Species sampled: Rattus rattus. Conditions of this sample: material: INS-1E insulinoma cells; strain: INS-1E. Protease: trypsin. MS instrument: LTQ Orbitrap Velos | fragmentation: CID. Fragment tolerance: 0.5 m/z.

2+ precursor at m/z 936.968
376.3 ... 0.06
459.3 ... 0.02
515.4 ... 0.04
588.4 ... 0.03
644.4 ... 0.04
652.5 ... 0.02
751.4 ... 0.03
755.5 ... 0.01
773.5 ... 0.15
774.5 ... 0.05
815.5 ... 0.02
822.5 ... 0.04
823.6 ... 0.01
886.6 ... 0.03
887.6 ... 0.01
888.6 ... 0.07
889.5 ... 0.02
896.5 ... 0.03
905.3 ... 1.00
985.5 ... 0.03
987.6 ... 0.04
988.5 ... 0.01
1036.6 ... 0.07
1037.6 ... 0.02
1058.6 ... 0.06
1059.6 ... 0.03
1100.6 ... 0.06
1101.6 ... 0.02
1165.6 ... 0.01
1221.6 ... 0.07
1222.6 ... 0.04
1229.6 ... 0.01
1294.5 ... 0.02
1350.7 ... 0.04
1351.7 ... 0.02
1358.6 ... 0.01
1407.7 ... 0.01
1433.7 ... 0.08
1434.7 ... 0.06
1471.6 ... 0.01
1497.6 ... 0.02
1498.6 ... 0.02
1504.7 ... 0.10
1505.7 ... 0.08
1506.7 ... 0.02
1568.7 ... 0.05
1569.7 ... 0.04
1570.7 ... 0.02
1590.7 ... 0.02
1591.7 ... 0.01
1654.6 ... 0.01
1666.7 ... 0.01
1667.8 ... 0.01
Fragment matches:
m/z 773.5: y6
m/z 1221.6: y10
m/z 888.6: y7
m/z 1058.6: y9
m/z 1100.6: b7
m/z 376.3: b1
m/z 774.5: y6 M+1
m/z 1350.7: y11
m/z 644.4: y5
m/z 1222.6: y10 M+1
m/z 987.6: y8
m/z 515.4: y4
m/z 1059.6: y9 M+1
m/z 985.5: b6
m/z 886.6: b5
m/z 1101.6: b7 M+1
m/z 889.5: y7 M+1
m/z 1497.6: y12
m/z 815.5: b4
m/z 1351.7: y11 M+1
m/z 1498.6: y12 M+1
m/z 988.5: y8 M+1
m/z 1229.6: b8
m/z 755.5: y6-H2O
m/z 887.6: b5 M+1
Putative IDs: {"(itraq8)-AM(ox)EYAVDEELVQR": "99%"}
PTMs: an iTRAQ 8-plex tag on the N-terminus and oxidation on M2; Chemical formula: C73[13C]7H129N20[15N]O28S; Calculated monoisotopic mass: 1871.9242 Da; Matched intensity: 34%; Bonds covered: 9 of 12; Observed mass: 1871.921 Da; Order taken from the database: L10-R13